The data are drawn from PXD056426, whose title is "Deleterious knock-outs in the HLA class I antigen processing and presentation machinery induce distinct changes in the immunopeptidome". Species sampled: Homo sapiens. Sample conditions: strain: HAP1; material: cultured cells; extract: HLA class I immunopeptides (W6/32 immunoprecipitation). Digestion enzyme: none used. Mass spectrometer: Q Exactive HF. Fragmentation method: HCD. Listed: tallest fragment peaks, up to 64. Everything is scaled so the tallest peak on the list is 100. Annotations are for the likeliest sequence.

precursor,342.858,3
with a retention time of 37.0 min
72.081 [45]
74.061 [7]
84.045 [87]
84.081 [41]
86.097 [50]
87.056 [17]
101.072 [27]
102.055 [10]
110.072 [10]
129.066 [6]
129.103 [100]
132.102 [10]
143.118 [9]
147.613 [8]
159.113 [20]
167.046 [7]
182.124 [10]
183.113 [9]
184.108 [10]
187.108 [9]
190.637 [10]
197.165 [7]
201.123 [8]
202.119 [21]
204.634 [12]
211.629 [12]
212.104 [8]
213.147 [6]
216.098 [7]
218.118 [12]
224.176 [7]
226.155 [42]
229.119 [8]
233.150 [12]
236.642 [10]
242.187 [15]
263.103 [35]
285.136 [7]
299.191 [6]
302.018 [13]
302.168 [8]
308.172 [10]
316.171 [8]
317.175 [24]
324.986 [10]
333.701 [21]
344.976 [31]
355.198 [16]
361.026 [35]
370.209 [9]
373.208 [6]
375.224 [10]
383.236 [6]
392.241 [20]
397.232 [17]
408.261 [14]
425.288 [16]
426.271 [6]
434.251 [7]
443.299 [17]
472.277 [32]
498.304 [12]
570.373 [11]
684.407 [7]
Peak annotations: 84.045 -> immonium E-H2O, 86.097 -> immonium L/I, 72.081 -> immonium V, 84.081 -> immonium K-NH3, 333.701 -> y6-H2O²⁺, 392.241 -> y7²⁺, 87.056 -> a1, 498.304 -> y4, 233.150 -> y2, 132.102 -> y1, 102.055 -> immonium E, 110.072 -> immonium H, 370.209 -> y3, 684.407 -> y6, 74.061 -> immonium T, 216.098 -> a2, 299.191 -> y5²⁺, 383.236 -> y7-H2O²⁺
Leading candidate: NEVSVKHTL (confidence 99%)
Elemental formula: C44H75N13O15 | Bond coverage: 7 of 8 | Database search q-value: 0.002 | Protein: BBSome complex member BBS7 (BBS7, Q8IWZ6) | Organism: Homo sapiens | Precursor neutral mass: 1025.552 Da | Residues whose order the peaks leave open: N1-E2